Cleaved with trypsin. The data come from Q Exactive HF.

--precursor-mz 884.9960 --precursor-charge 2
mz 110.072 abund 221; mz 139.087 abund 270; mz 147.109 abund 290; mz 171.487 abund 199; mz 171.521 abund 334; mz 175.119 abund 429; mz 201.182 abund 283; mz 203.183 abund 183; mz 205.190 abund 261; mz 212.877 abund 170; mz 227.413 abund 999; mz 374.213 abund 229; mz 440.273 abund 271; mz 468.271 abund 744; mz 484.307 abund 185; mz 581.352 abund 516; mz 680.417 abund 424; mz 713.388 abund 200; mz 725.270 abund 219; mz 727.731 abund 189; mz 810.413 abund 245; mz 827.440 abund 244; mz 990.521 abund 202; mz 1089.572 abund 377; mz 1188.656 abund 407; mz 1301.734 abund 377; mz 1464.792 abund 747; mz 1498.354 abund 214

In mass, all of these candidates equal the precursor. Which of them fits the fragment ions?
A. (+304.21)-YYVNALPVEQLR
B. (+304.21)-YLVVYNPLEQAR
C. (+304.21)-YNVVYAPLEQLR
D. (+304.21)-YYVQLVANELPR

B ((+304.21)-YLVVYNPLEQAR).

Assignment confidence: 0.99
Identified fragments: y1 = 175.12, y3 = 374.21, a1 = 440.27, b1 = 468.27, b2 = 581.35, b3 = 680.42, y6 = 713.39, y7-NH3 = 810.41, y7 = 827.44, y9 = 1089.57, y10 = 1188.66, y11 = 1301.73